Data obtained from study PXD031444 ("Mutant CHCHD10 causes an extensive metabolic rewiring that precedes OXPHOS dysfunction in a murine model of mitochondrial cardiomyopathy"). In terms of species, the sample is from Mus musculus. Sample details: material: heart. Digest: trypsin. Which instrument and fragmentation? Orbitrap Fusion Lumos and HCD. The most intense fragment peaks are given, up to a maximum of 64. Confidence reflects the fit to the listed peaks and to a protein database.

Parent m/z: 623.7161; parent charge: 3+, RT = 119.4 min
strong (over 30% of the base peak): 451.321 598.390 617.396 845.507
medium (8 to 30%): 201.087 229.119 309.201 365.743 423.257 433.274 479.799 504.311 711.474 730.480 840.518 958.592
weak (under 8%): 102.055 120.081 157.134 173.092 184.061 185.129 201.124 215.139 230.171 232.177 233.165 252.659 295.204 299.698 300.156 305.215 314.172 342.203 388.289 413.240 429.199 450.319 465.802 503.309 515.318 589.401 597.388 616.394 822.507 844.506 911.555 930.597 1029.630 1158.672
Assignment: (+304.21)-QALLDIAELFK(+304.21)
Conf.: high, 99%
PTMs: a TMTpro tag on the N-terminus and a TMTpro tag on K11 | Error: -0.2 ppm | Taxon: Mus musculus | Stretches of unproven order: none
Fragment assignments: 451.321 = y1; 598.390 = y2; 299.698 = y2^2+; 711.474 = y3; 840.518 = y4; 911.555 = y5; 433.274 = b1; 504.311 = b2; 617.396 = b3; 730.480 = b4; 845.507 = b5; 958.592 = b6; 1029.630 = b7; 1158.672 = b8; 822.507 = y4-H2O; 589.401 = a3; 930.597 = a6; 157.134 = internal-AL-CO; 173.092 = internal-AE-CO; 185.129 = internal-AL; 201.087 = internal-AE; 201.124 = internal-LD-CO; 229.119 = internal-LD; 300.156 = internal-DIA; 314.172 = internal-IAE; 342.203 = internal-LLD; 413.240 = internal-ALLD; 429.199 = internal-DIAE; 102.055 = imm. E; 120.081 = imm. F; 305.215 = whole tag